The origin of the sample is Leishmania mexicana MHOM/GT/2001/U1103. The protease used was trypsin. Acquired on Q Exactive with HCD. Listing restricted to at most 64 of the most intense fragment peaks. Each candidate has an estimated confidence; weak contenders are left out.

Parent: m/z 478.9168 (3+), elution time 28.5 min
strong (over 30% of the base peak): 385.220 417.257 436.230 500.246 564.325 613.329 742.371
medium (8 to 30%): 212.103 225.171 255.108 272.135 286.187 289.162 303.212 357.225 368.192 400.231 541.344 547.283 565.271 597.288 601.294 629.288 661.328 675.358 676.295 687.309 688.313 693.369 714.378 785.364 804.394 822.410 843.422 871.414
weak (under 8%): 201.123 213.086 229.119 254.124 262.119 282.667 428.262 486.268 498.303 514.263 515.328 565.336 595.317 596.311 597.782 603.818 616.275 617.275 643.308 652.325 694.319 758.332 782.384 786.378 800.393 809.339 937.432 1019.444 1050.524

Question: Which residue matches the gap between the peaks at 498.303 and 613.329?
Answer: The observed gap, 115.026, agrees with the residue mass of aspartate (D), 115.027.

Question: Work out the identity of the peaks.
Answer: 303.21 y(2) | 417.26 y(3) | 564.33 y(4) | 282.67 y(4)^2+ | 693.37 y(5) | 822.41 y(6) | 937.43 y(7) | 1050.52 y(8) | 603.82 y(9)^2+ | 661.33 y(10)^2+ | 229.12 b(2) | 385.22 b(3) | 498.30 b(4) | 613.33 b(5) | 742.37 b(6) | 871.41 b(7) | 286.19 y(2)-17 | 400.23 y(3)-17 | 675.36 y(5)-18 | 804.39 y(6)-18 | 652.33 y(10)-18^2+ | 368.19 b(3)-17 | 595.32 b(5)-18 | 596.31 b(5)-17 | 201.12 a(2) | 357.23 a(3) | 714.38 a(6) | 843.42 a(7) | 262.12 int(FN) | 272.14 int(DR) | 500.25 int(DRLD) | 514.26 int(RLDE)

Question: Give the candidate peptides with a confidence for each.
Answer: LDRLDEEFNRK
Estimated probability: 0.99
Other candidates: n/a

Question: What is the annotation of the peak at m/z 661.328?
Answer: That peak, m/z 661.328, is y(10)^2+: the last 10 residues (DRLDEEFNRK), charge 2+.

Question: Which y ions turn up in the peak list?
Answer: y2, y3, y4, y5, y6, y7, y8, y9 and y10.

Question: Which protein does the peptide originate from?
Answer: Kinetoplastid membrane protein-11 (LMXM_34_2210, E9B6A0), residues 12 to 22; number of other genes with the same peptide: 2.

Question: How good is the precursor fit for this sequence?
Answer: Theoretical m/z 478.9160; mass error +1.6 ppm.